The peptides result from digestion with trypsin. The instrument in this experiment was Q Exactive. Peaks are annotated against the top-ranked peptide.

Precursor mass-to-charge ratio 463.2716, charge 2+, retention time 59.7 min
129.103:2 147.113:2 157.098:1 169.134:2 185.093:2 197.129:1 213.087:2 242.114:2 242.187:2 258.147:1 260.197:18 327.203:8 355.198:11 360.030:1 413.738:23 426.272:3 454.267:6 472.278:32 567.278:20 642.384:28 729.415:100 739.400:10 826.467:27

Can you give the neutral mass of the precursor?
924.529 Da, where the mass equals 2 times (m/z − 1.00728).

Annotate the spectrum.
y1 = 147.113; y2 = 260.197; y4 = 472.278; y6 = 642.384; y7 = 729.415; y8 = 826.467; y8^2 = 413.738; b2 = 197.129; b5 = 454.267; y1-18 = 129.103; y2-18 = 242.187; a2 = 169.134; a5 = 426.272; PS-28 internal = 157.098; PS internal = 185.093; PD internal = 213.087; PSG internal = 242.114; SGL internal = 258.147; PSGL internal = 355.198; PSGLPD internal = 567.278

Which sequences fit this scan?
VPSGLPDLK
Posterior probability: 99%